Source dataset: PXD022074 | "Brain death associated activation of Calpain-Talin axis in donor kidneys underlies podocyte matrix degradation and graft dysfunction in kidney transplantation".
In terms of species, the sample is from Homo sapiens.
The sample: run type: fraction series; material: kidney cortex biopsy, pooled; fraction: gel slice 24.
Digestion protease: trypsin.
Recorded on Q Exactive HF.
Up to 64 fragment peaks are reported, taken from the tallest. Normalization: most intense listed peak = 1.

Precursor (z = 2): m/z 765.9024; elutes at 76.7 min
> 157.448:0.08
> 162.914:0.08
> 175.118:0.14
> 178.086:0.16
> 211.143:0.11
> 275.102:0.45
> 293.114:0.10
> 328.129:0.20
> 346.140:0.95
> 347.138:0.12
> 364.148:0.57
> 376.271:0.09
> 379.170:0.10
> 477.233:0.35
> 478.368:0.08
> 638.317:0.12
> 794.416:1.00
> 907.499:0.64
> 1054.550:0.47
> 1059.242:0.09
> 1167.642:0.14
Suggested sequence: [Acetyl]-YSALFLGVAYGATR
Certainty: 0.90
Also possible: none
Formula: C72H107N17O20; Monoisotopic mass: 1529.7878 Da; Share of listed intensity explained: 84%; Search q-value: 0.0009; Protein match: ATP synthase F(0) complex subunit e, mitochondrial (ATP5ME, P56385); Position in protein: 16-29
Fragment ions:
- 175.118: y1
- 178.086: a1
- 275.102: b2-H2O
- 293.114: b2
- 346.140: b3-H2O
- 364.148: b3
- 477.233: b4
- 638.317: y6
- 794.416: b7
- 907.499: y9
- 1054.550: y10
- 1167.642: y11